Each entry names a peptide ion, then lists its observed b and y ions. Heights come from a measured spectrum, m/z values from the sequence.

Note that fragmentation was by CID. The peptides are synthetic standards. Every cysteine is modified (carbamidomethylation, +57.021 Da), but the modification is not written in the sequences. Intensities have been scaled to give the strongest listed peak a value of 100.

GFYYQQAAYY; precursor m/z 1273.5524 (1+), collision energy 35
368.160	5	b3
487.219	5	y4
531.224	9	b4
615.277	15	y5
659.282	7	b5
743.336	18	y6
787.341	18	b6
858.378	30	b7
906.399	11	y7
929.415	88	b8
1069.463	5	y8
1092.479	100	b9
1216.531	7	y9

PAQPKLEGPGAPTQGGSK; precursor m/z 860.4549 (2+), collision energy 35
291.166	1	y3
297.156	17	b3
348.188	7	y4
394.208	3	b4
450.233	3	y10²⁺
476.246	3	y5
488.267	1	b10²⁺
522.303	5	b5
543.265	1	y12²⁺
572.311	1	b12²⁺
577.294	2	y6
635.388	12	b6
663.854	4	y14²⁺
674.347	63	y7
686.865	2	b14²⁺
712.381	100	y15²⁺
715.375	3	b15²⁺
743.886	1	b16²⁺
745.384	10	y8
764.430	49	b7
776.410	5	y16²⁺
787.402	3	b17²⁺
802.405	5	y9
811.928	11	y17²⁺
821.452	19	b8
899.458	37	y10
918.504	1	b9
956.480	88	y11
975.526	5	b10
1046.563	41	b11
1085.522	40	y12
1143.616	1	b12
1198.606	35	y13
1244.663	5	b13
1326.701	4	y14
1372.722	10	b14
1423.754	69	y15
1429.743	4	b15
1486.765	2	b16
1551.812	1	y16
1622.850	1	y17

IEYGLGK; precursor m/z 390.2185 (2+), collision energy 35
147.113	1	y1
204.134	1	y2
243.134	42	b2
269.155	1	y5²⁺
317.218	1	y3
333.676	1	y6²⁺
374.240	5	y4
406.197	1	b3
463.219	1	b4
537.303	100	y5
576.303	1	b5
633.324	1	b6
666.346	18	y6

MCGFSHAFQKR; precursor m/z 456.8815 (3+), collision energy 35
152.111	1	y2²⁺
175.119	2	y1
216.140	1	y3²⁺
289.674	1	y4²⁺
292.078	9	b2
303.214	1	y2
325.193	3	y5²⁺
349.100	1	b3
360.633	2	b6²⁺
396.152	1	b7²⁺
431.272	1	y3
437.238	3	y7²⁺
469.686	1	b8²⁺
496.168	1	b4
510.772	3	y8²⁺
539.283	100	y9²⁺
578.341	3	y4
583.200	1	b5
597.763	1	b10²⁺
619.298	80	y10²⁺
649.378	2	y5
720.259	1	b6
786.437	1	y6
791.296	1	b7
873.469	1	y7
938.365	1	b8
1020.537	1	y8
1066.423	1	b9

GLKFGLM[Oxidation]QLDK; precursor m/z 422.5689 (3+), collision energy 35
131.574	1	y2²⁺
147.113	5	y1
150.108	1	b3²⁺
171.113	45	b2
188.116	1	y3²⁺
252.145	3	y4²⁺
252.152	3	b5²⁺
262.140	15	y2
299.208	9	b3
308.694	20	b6²⁺
325.663	58	y5²⁺
375.224	20	y3
382.205	63	y6²⁺
382.212	63	b7²⁺
410.715	15	y7²⁺
446.241	16	b8²⁺
446.276	16	b4
503.282	100	y4
503.298	100	b5
560.297	18	b10²⁺
604.839	3	y10²⁺
616.382	30	b6
650.318	43	y5
763.402	8	y6
763.417	8	b7
820.423	1	y7
891.476	1	b8
967.492	4	y8
1004.560	1	b9

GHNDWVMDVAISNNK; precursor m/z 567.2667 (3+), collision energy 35
188.103	1	y3²⁺
195.088	1	b2
261.156	4	y2
288.161	4	y5²⁺
323.680	5	y6²⁺
355.156	4	b6²⁺
373.214	9	y7²⁺
375.199	48	y3
420.677	10	b7²⁺
424.158	2	b4
430.727	7	y8²⁺
462.231	69	y4
478.190	16	b8²⁺
496.247	14	y9²⁺
527.724	87	b9²⁺
545.782	9	y10²⁺
563.243	1	b10²⁺
575.315	62	y5
610.237	6	b5
619.785	61	b11²⁺
646.352	65	y6
663.301	100	b12²⁺
696.335	1	y12²⁺
709.305	11	b6
720.322	10	b13²⁺
745.420	7	y7
753.356	1	y13²⁺
777.344	8	b14²⁺
840.346	12	b7
860.447	7	y8
955.373	8	b8
991.488	3	y9
1054.441	3	b9
1125.478	6	b10
1238.562	1	b11

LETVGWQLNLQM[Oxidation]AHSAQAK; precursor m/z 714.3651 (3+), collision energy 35
209.126	1	y4²⁺
218.150	1	y2
243.134	5	b2
252.642	1	y5²⁺
321.172	1	y6²⁺
344.182	4	b3
346.208	1	y3
417.246	1	y4
430.208	1	y8²⁺
443.250	2	b4
494.237	2	y9²⁺
500.271	2	b5
504.278	2	y5
550.779	2	y10²⁺
607.801	10	y11²⁺
641.337	1	y6
664.343	15	y12²⁺
686.351	8	b6
712.374	1	y7
728.372	15	y13²⁺
814.409	1	b7
819.409	1	b14²⁺
821.412	32	y14²⁺
849.923	100	y15²⁺
859.409	1	y8
862.925	1	b15²⁺
898.443	1	b16²⁺
899.457	27	y16²⁺
927.493	1	b8
949.981	78	y17²⁺
987.468	1	y9
997.991	1	b18²⁺
1041.536	1	b9
1100.552	1	y10
1154.620	1	b10
1214.595	1	y11
1282.679	1	b11
1327.679	1	y12